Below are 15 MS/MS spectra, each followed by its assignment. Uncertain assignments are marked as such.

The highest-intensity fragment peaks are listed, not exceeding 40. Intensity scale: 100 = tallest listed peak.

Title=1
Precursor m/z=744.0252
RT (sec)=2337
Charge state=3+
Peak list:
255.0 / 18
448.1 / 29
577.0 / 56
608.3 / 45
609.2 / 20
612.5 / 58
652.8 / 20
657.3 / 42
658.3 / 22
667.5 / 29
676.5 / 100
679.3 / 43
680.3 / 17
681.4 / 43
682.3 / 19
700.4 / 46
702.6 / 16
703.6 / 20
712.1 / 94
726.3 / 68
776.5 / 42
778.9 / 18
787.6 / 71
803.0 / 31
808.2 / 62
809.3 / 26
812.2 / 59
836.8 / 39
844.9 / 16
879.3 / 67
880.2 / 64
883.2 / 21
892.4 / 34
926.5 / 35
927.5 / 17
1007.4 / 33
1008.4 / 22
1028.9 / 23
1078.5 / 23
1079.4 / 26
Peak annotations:
| m/z | ion |
|---|---|
| 448.1 | y4 |
| 608.3 | y5 +C(+57.02) |
| 679.3 | y6 +A |
| 808.2 | y7 +E |
| 879.3 | y8 +A |
| 1007.4 | y9 +Q |
| 1078.5 | y10 +A |
| 652.8 | y12++ +PE |
| 681.4 | y13++ +G |
| 787.6 | y15++ +PD |
| 844.9 | y16++ +D |
| 657.3 | b4 |
| 926.5 | b7 +PDG |
| 577.0 | b9++ +PE |
| 612.5 | b10++ +A |
| 676.5 | b11++ +Q |
| 712.1 | b12++ +A |
| 776.5 | b13++ +E |
| 812.2 | b14++ +A |
| 892.4 | b15++ +C(+57.02) |
| 1028.9 | b18++ +SGE |
| 667.5 | b11-H2O++ |
| 883.2 | b15-H2O++ |
| 609.2 | y5 isotope |
| 658.3 | b4 isotope |
| 680.3 | y6 isotope |
| 809.3 | y7 isotope |
| 927.5 | b7 isotope |
| 1008.4 | y9 isotope |
Interpretation: IK(+229.16)ADPDGPEAQAEAC(+57.02)SGER - confident, 99%
Chemical formula: C88[13C]4H149N26[15N]O35S
Bonds covered: 12 of 18

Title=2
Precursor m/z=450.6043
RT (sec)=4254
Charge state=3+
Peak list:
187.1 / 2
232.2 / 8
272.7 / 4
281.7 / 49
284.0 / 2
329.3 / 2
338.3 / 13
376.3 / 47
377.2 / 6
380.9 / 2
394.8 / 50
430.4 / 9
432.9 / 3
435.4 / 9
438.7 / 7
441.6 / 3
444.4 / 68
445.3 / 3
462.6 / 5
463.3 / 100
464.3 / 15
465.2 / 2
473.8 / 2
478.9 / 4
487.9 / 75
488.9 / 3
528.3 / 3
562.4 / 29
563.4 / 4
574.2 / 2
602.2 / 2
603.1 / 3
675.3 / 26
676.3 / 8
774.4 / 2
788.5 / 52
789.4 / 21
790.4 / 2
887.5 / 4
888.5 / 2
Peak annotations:
| m/z | ion |
|---|---|
| 376.3 | y1 +K(+229.16) |
| 463.3 | y2 +S |
| 232.2 | y2++ |
| 562.4 | y3 +V |
| 281.7 | y3++ |
| 528.3 | b4 |
| 675.3 | b5 +F |
| 788.5 | b6 +I |
| 394.8 | b6++ |
| 887.5 | b7 +V |
| 444.4 | b7++ |
| 487.9 | b8++ +S |
| 435.4 | b7-H2O++ |
| 478.9 | b8-H2O++ |
| 338.3 | b5++ or y4++ |
| 377.2 | y1 isotope |
| 464.3 | y2 isotope |
| 563.4 | y3 isotope |
| 676.3 | b5 isotope |
| 789.4 | b6 isotope |
| 888.5 | b7 isotope |
Interpretation: REELFIVSK(+229.16) - confident, 99%
Chemical formula: C59[13C]4H105N14[15N]O17
Bonds covered: 5 of 8

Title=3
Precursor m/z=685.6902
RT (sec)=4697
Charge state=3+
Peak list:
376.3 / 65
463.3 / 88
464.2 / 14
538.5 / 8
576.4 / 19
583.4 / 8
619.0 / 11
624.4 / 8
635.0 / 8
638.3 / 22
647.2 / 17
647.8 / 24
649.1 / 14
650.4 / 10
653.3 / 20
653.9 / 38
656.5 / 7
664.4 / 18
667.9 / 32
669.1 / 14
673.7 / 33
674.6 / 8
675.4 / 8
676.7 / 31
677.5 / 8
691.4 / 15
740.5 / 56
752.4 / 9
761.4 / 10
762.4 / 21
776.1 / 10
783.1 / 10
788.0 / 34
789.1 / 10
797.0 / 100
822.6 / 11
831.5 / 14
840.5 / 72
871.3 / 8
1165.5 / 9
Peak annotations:
| m/z | ion |
|---|---|
| 376.3 | y1 +K(+229.16) |
| 463.3 | y2 +S |
| 576.4 | y3 +L |
| 691.4 | y4 +D |
| 762.4 | y5 +A |
| 761.4 | y12++ |
| 1165.5 | b12 |
| 583.4 | b12++ |
| 740.5 | b15++ +QAD |
| 797.0 | b16++ +L |
| 840.5 | b17++ +S |
| 673.7 | b14-H2O++ |
| 788.0 | b16-H2O++ |
| 831.5 | b17-H2O++ |
| 647.2 | y10++ or b13++ |
| 752.4 | y12-NH3++ or y12-H2O++ |
| 464.2 | y2 isotope |
Interpretation: TAAPGHDLSDTVQADLSK(+229.16) - fairly confident, 90%
Chemical formula: C84[13C]4H144N23[15N]O32
Bonds covered: 7 of 17

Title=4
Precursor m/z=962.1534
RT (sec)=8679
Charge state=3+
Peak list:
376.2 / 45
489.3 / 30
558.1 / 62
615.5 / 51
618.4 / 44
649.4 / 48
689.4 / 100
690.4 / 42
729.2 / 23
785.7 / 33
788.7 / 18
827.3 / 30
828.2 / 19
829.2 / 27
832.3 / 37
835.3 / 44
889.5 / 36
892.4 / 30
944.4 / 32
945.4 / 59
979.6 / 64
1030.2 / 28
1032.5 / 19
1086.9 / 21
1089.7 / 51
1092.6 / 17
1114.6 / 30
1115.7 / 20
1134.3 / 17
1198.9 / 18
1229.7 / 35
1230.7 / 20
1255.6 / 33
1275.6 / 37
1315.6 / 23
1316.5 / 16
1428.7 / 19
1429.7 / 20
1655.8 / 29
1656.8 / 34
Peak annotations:
| m/z | ion |
|---|---|
| 376.2 | y1 +K(+229.16) |
| 489.3 | y2 +I |
| 618.4 | y3 +E |
| 689.4 | y4 +A |
| 788.7 | y5 +V |
| 889.5 | y6 +T |
| 1114.6 | y9 +PGA |
| 558.1 | y9++ |
| 1229.7 | y10 +D |
| 615.5 | y10++ |
| 729.2 | y12++ +NL |
| 785.7 | y13++ +L |
| 835.3 | y14++ +V |
| 1086.9 | y18++ |
| 827.3 | b6 |
| 1315.6 | b10 |
| 1428.7 | b11 +L |
| 1655.8 | b13 +NL |
| 1134.3 | b20++ |
| 1198.9 | b21++ +E |
| 1089.7 | b19-H2O++ |
| 690.4 | y4 isotope |
| 828.2 | b6 isotope |
| 1115.7 | y9 isotope |
| 1230.7 | y10 isotope |
| 1316.5 | b10 isotope |
| 1429.7 | b11 isotope |
| 1656.8 | b13 isotope |
Interpretation: EYQEYNPYEVLNLDPGATVAEIK(+229.16) - confident, 99%
Chemical formula: C128[13C]4H199N28[15N]O43
Bonds covered: 13 of 22

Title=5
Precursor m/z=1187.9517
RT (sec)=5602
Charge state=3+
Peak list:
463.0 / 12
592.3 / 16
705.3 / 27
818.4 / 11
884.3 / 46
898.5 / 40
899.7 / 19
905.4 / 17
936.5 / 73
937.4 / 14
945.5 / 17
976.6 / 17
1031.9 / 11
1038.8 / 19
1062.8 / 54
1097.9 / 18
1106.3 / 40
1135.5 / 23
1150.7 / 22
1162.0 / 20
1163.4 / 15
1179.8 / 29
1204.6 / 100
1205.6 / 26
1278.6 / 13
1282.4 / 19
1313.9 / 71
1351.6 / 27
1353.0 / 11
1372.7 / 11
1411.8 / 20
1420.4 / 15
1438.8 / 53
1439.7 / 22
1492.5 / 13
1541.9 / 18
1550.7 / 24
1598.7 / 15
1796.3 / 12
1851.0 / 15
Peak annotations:
| m/z | ion |
|---|---|
| 592.3 | y3 +ESK(+229.16) |
| 705.3 | y4 +L |
| 818.4 | y5 +I |
| 905.4 | y6 +S |
| 976.6 | y7 +A |
| 1150.7 | y9 +SS |
| 1351.6 | y11 +SN |
| 1438.8 | y12 +S |
| 1851.0 | y16 |
| 1179.8 | y21++ |
| 1313.9 | y24++ +PGN |
| 1492.5 | y25++ +K(+229.16) |
| 1135.5 | y28+++ +QEY |
| 936.5 | b6 |
| 1204.6 | b9 +PGN |
| 1598.7 | b13 |
| 1062.8 | b18++ |
| 1106.3 | b19++ +S |
| 1372.7 | b25++ |
| 1550.7 | b28++ +ILE |
| 1420.4 | b26-H2O++ |
| 937.4 | b6 isotope |
| 1205.6 | b9 isotope |
| 1439.7 | y12 isotope |
Interpretation: TGQEYK(+229.16)PGNPPAEIGQNISSNSSASILESK(+229.16) - fairly confident, 90%
Chemical formula: C147[13C]8H251N39[15N]2O54
Bonds covered: 15 of 29

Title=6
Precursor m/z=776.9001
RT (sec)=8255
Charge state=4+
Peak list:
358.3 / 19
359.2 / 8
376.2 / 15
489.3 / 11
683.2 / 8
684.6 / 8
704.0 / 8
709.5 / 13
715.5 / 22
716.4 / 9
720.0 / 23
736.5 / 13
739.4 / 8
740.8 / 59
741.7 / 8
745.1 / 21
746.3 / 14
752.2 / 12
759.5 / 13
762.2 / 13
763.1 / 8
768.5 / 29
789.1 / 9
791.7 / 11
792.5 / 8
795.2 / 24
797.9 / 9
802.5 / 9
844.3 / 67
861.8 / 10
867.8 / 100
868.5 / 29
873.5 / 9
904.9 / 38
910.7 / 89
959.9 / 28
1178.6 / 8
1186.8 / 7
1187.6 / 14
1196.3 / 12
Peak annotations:
| m/z | ion |
|---|---|
| 376.2 | y1 +K(+229.16) |
| 489.3 | y2 +I |
| 715.5 | y4 +PE |
| 802.5 | y5 +S |
| 873.5 | y6 +A |
| 720.0 | y11++ |
| 844.3 | y20+++ |
| 867.8 | y21+++ +A |
| 910.7 | b25+++ |
| 358.3 | y4++ or y1-H2O |
| 768.5 | b14-H2O++ or b21+++ |
| 716.4 | y4 isotope |
Interpretation: AGTFQAFEQFGQQLLAHGHYASPEIK(+229.16) - fairly confident, 90%
Chemical formula: C140[13C]4H211N36[15N]O40
Bonds covered: 8 of 25

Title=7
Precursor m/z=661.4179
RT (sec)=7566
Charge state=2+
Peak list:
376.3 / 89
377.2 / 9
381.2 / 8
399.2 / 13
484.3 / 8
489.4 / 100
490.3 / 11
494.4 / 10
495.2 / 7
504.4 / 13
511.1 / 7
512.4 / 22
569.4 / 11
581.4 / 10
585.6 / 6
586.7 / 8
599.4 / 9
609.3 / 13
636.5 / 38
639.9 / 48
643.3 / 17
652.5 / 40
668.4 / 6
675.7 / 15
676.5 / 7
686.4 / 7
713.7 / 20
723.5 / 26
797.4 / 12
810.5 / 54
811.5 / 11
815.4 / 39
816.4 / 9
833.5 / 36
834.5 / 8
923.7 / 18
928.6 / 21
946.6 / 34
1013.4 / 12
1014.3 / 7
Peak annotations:
| m/z | ion |
|---|---|
| 376.3 | y1 +K(+229.16) |
| 489.4 | y2 +L |
| 636.5 | y3 +F |
| 723.5 | y4 +S |
| 810.5 | y5 +S |
| 923.7 | y6 +I |
| 569.4 | y8++ +TL |
| 399.2 | b4 |
| 512.4 | b5 +I |
| 599.4 | b6 +S |
| 686.4 | b7 +S |
| 833.5 | b8 +F |
| 946.6 | b9 +L |
| 381.2 | b4-H2O |
| 494.4 | b5-H2O |
| 581.4 | b6-H2O |
| 668.4 | b7-H2O |
| 815.4 | b8-H2O |
| 928.6 | b9-H2O |
| 484.3 | a5 |
| 652.5 | p-H2O++ |
| 377.2 | y1 isotope |
| 490.3 | y2 isotope |
| 811.5 | y5 isotope |
| 816.4 | b8-H2O isotope |
| 834.5 | b8 isotope |
Interpretation: IATLISSFLK(+229.16) - confident, 99%
Chemical formula: C60[13C]4H109N12[15N]O16
Bonds covered: 7 of 9

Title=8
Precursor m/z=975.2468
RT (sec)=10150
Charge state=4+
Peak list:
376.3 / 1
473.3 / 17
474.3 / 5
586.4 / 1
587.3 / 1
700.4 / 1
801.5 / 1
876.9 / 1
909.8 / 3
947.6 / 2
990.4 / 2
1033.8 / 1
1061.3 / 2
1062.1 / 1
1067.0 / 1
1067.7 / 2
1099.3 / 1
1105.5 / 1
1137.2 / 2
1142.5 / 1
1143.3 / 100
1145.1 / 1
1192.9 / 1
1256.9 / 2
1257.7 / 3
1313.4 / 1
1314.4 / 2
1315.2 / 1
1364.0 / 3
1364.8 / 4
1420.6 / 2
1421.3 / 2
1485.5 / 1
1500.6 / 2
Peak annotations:
| m/z | ion |
|---|---|
| 473.3 | y2 +PK(+229.16) |
| 947.6 | y14++ |
| 1256.9 | b24++ |
| 1314.4 | b25++ +D |
| 1364.0 | b26++ +V |
| 474.3 | y2 isotope |
Interpretation: VVDNPIYLSDMGAALTGAESHELQDVLEETNIPK(+229.16) - fairly confident, 90%
Chemical formula: C167[13C]4H274N41[15N]O59S
Bonds covered: 5 of 33

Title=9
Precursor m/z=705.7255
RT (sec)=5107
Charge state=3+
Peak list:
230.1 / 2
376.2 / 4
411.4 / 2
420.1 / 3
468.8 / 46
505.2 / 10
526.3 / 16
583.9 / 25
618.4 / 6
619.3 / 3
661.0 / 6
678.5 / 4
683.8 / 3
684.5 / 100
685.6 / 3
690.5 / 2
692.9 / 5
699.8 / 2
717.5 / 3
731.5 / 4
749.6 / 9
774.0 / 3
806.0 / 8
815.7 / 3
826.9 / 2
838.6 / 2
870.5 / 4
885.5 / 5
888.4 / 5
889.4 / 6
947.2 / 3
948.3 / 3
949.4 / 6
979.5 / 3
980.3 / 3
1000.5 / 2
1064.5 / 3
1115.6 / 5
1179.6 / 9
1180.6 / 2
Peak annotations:
| m/z | ion |
|---|---|
| 376.2 | y1 +K(+229.16) |
| 505.2 | y2 +E |
| 618.4 | y3 +I |
| 731.5 | y4 +L |
| 949.4 | y6 +AM(+15.99) |
| 1064.5 | y7 +D |
| 1179.6 | y8 +D |
| 468.8 | b4++ |
| 526.3 | b5++ +D |
| 583.9 | b6++ +D |
| 692.9 | b8++ +AM(+15.99) |
| 749.6 | b9++ +L |
| 806.0 | b10++ +I |
| 870.5 | b11++ +E |
| 683.8 | b8-H2O++ |
| 1180.6 | y8 isotope |
Interpretation: (+229.16)-K(+229.16)SFN(+0.98)DDAM(+15.99)LIEK(+229.16) - confident, 98%
Chemical formula: C85[13C]12H158N17[15N]3O29S
Bonds covered: 7 of 11

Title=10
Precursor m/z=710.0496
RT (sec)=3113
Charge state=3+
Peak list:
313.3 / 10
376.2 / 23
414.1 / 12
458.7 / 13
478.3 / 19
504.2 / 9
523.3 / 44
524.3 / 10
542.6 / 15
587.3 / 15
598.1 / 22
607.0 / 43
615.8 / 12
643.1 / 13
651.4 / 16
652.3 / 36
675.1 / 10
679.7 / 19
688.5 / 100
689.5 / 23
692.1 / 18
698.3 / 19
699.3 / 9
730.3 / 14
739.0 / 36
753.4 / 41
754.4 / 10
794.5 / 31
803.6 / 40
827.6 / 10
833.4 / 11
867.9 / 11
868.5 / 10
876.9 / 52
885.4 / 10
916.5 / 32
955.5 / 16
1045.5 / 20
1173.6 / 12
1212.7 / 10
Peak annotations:
| m/z | ion |
|---|---|
| 376.2 | y1 +K(+229.16) |
| 523.3 | y2 +M(+15.99) |
| 652.3 | y3 +E |
| 753.4 | y4 +T |
| 916.5 | y5 +Y |
| 458.7 | y5++ |
| 1045.5 | y6 +E |
| 1173.6 | y7 +Q |
| 587.3 | y7++ |
| 651.4 | y8++ +Q |
| 955.5 | b6 |
| 478.3 | b6++ |
| 542.6 | b7++ +Q |
| 1212.7 | b8 +E |
| 607.0 | b8++ |
| 688.5 | b9++ +Y |
| 739.0 | b10++ +T |
| 803.6 | b11++ +E |
| 876.9 | b12++ +M(+15.99) |
| 794.5 | b11-H2O++ |
| 867.9 | b12-H2O++ |
| 730.3 | b10-NH3++ or b10-H2O++ |
| 827.6 | b5 or y11-H2O++ |
| 524.3 | y2 isotope |
| 754.4 | y4 isotope |
Interpretation: K(+229.16)VEQLQQEYTEM(+15.99)K(+229.16) - leaning, 65% or (+229.16)-KVEQLQQEYTEM(+15.99)K(+229.16) - doubtful, 30%
The site of the modification is ambiguous.

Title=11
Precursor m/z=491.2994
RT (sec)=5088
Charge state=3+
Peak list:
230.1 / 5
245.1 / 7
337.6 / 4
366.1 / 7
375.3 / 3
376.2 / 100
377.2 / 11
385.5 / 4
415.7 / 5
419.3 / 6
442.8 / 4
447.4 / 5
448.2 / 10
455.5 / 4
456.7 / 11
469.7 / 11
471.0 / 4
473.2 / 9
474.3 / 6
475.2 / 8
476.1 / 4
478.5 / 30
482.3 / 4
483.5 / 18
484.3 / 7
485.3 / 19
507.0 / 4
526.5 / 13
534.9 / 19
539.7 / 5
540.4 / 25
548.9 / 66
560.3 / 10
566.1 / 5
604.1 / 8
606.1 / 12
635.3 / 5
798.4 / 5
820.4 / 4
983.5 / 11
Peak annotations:
| m/z | ion |
|---|---|
| 376.2 | y1 +K(+229.16) |
| 245.1 | y2++ +L |
| 560.3 | y3 +A |
| 419.3 | y5++ +YN |
| 635.3 | b6 |
| 798.4 | b7 +Y |
| 456.7 | b8++ +N |
| 983.5 | b9 +A |
| 548.9 | b10++ +L |
| 820.4 | y5-NH3 |
| 483.5 | b9-H2O++ |
| 448.2 | b8-NH3++ or b8-H2O++ |
| 485.3 | p-H2O+++ |
| 377.2 | y1 isotope |
Interpretation: TIHGLIYNALK(+229.16) - confident, 99%
Chemical formula: C66[13C]4H115N16[15N]O17
Bonds covered: 5 of 10

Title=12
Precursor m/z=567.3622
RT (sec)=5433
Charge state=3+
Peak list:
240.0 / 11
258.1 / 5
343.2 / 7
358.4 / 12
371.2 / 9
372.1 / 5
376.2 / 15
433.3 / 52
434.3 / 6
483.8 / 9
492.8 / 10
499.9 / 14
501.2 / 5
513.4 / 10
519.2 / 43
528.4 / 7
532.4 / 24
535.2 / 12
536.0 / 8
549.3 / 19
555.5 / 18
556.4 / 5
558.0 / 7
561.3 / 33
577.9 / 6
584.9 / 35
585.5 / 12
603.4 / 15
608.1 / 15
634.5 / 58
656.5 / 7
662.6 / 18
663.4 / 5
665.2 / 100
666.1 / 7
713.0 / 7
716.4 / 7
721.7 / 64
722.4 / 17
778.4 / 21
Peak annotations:
| m/z | ion |
|---|---|
| 376.2 | y1 +K(+229.16) |
| 433.3 | y2 +G |
| 532.4 | y3 +V |
| 603.4 | y4 +A |
| 716.4 | y5 +L |
| 492.8 | b7++ |
| 549.3 | b8++ +L |
| 584.9 | b9++ +A |
| 634.5 | b10++ +V |
| 483.8 | b7-H2O++ |
| 561.3 | p-H2O+++ |
| 434.3 | y2 isotope |
Interpretation: VGVK(+229.16)EELLAVGK(+229.16) - fairly confident, 85% or (+229.16)-K(+229.16)TAPPGSAVGK(+229.16) - doubtful, 15%
The fragments do not clearly separate these candidates.
Chemical formula: C72[13C]8H140N16[15N]2O21
Bonds covered: 5 of 11

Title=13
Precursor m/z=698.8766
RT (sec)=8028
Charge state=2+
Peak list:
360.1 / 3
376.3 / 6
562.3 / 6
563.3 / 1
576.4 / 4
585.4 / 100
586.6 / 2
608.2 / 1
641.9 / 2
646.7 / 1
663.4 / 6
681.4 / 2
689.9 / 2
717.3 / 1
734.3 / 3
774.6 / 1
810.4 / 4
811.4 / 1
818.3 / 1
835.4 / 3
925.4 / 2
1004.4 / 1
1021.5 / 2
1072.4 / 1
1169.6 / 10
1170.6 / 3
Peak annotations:
| m/z | ion |
|---|---|
| 376.3 | y1 +K(+229.16) |
| 562.3 | y2 +W |
| 663.4 | y3 +T |
| 810.4 | y4 +F |
| 925.4 | y5 +D |
| 1169.6 | y7 +PF |
| 585.4 | y7++ |
| 734.3 | b6 |
| 835.4 | b7 +T |
| 1021.5 | b8 +W |
| 576.4 | y7-H2O++ |
| 717.3 | b6-NH3 |
| 1004.4 | b8-NH3 |
| 689.9 | p-H2O++ |
| 563.3 | y2 isotope |
| 811.4 | y4 isotope |
| 1170.6 | y7 isotope |
Interpretation: NLPFDFTWK(+229.16) - confident, 99%
Chemical formula: C66[13C]4H98N13[15N]O16
Bonds covered: 6 of 8

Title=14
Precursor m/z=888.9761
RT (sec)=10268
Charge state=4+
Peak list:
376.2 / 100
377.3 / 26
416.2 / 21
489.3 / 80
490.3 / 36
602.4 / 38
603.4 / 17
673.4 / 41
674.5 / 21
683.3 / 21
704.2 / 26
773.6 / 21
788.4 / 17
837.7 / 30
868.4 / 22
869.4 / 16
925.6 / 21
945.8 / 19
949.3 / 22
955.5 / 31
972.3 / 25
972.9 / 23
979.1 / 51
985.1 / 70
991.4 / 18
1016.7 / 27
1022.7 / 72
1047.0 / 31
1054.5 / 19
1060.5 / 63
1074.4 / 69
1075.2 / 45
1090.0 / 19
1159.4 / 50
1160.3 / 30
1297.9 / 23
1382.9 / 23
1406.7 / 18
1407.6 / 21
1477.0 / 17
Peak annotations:
| m/z | ion |
|---|---|
| 376.2 | y1 +K(+229.16) |
| 489.3 | y2 +L |
| 602.4 | y3 +L |
| 673.4 | y4 +A |
| 1074.4 | y18++ |
| 1407.6 | y25++ |
| 416.2 | b5 |
| 683.3 | b8 +PGL |
| 868.4 | b10 +GQ |
| 925.6 | b11 +G |
| 1406.7 | b16 |
| 837.7 | b19++ +PAV |
| 945.8 | b21++ +DT |
| 1159.4 | b25++ |
| 1016.7 | y17-H2O++ |
| 377.3 | y1 isotope |
| 603.4 | y3 isotope |
| 674.5 | y4 isotope |
Interpretation: LGGGMPGLGQGPPTDAPAVDTAEQVYISSLALLK(+229.16) - fairly confident, 90%
Chemical formula: C155[13C]4H259N38[15N]O50S
Bonds covered: 13 of 33

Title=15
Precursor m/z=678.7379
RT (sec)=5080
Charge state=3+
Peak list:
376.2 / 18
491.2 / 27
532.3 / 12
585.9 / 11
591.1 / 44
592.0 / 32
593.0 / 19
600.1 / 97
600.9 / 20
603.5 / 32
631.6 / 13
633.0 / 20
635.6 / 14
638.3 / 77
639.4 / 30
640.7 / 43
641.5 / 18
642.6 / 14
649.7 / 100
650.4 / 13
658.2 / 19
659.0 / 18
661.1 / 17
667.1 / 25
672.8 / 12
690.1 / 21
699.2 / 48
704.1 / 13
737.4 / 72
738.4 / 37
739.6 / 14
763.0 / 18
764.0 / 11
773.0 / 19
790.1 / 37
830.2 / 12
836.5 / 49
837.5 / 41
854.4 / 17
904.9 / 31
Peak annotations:
| m/z | ion |
|---|---|
| 376.2 | y1 +K(+229.16) |
| 491.2 | y2 +D |
| 638.3 | y3 +F |
| 737.4 | y4 +V |
| 836.5 | y5 +V |
| 704.1 | y8++ +K(+229.16)NV |
| 854.4 | y12++ |
| 904.9 | y13++ +T |
| 603.5 | y13+++ |
| 600.1 | b10++ |
| 649.7 | b11++ +V |
| 699.2 | b12++ +V |
| 830.2 | b14++ +FD |
| 690.1 | b12-H2O++ |
| 672.8 | p-H2O+++ |
| 639.4 | y3 isotope |
| 738.4 | y4 isotope |
Interpretation: ILTGGADK(+229.16)NVVVFDK(+229.16) - confident, 99%
Chemical formula: C87[13C]8H158N20[15N]2O26
Bonds covered: 8 of 14

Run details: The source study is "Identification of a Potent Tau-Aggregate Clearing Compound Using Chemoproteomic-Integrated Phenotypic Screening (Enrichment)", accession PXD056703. The sample is from Homo sapiens. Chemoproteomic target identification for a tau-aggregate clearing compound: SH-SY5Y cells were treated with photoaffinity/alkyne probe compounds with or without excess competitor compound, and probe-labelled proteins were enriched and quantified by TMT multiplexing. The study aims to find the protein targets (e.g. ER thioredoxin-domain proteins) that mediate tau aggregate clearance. The protease here was trypsin. How were the spectra acquired? On Orbitrap Fusion Lumos, using CID. MS2 resolution: low (0.5 m/z tolerance).